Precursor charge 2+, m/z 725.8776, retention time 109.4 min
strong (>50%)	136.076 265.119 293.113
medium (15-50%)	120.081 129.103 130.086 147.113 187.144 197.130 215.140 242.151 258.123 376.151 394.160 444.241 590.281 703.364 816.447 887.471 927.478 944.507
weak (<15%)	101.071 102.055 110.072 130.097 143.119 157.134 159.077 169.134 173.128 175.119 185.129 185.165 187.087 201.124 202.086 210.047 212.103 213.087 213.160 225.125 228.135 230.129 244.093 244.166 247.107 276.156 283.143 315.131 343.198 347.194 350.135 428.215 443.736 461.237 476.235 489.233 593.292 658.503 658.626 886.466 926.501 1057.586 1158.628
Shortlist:
  YETIQLLNEAEK (firm)
Elemental formula: C64H103N15O23
Theoretical neutral mass: 1449.7351 Da
Mass error: +3.8 ppm
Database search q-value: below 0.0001
Protein match: Activating signal cointegrator 1 complex subunit 3 (CELE_Y54E2A.4, Q9XWI1)
Residues: 832-843
Organism: Caenorhabditis elegans
Observed mass: 1449.741 Da
Order taken from the database: Y1-E2
Identified fragments:
imm(Q)	101.071
imm(E)	102.055
y1-H2O	129.103
y1-NH3	130.086
imm(Y)	136.076
y1	147.113
internal TI-CO	187.144
internal TI-H2O	197.130
internal TI	215.140
internal LN	228.135
internal IQ	242.151
internal NE	244.093
a2	265.119
y2	276.156
b2	293.113
internal NEA	315.131
internal TIQ	343.198
y3	347.194
b3-H2O	376.151
b3	394.160
internal LNEA	428.215
y4	476.235
b4-H2O	489.233
y5	590.281
y6	703.364
y7	816.447
y8-H2O	926.501
y8-NH3	927.478
y8	944.507
y9	1057.586
y10	1158.628

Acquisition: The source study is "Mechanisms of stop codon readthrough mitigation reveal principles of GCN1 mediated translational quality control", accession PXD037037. Species in the dataset: Caenorhabditis elegans and Homo sapiens. The digest was prepared with trypsin. Acquired on Q Exactive HF with HCD.